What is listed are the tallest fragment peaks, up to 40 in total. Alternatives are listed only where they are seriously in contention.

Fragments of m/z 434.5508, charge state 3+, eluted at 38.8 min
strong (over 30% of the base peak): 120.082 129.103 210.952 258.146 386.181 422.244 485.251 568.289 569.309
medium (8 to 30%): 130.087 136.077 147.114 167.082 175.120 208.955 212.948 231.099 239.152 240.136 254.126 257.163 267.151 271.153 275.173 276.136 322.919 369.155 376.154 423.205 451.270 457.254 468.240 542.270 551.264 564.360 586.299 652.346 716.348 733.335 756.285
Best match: NRDVTM[+15.9949]FFQK
P(correct): 0.99
Modifications: oxidation on M6
Monoisotopic mass: 1300.6234 Da
Cleavages seen: 8 of 9
Protein match: UL16-binding protein 1 (ULBP1, Q9BZM6)
Measured neutral mass: 1300.631 Da
Assigned peaks: 386.181 -> b3, 120.082 -> immonium F, 568.289 -> b5-H2O, 485.251 -> b4, 569.309 -> y4, 129.103 -> y1-H2O, 422.244 -> y3, 258.146 -> y2-NH3, 276.136 -> internal-FQ, 457.254 -> a4, 147.114 -> y1, 130.087 -> y1-NH3, 586.299 -> b5, 733.335 -> b6, 716.348 -> y5, 652.346 -> y5-CH4SO, 257.163 -> y2-H2O, 275.173 -> y2, 271.153 -> b2, 254.126 -> b2-NH3, 369.155 -> b3-NH3, 423.205 -> internal-FFQ

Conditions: Sample: Homo sapiens. Proteolysis was carried out with trypsin. Fragmented using HCD.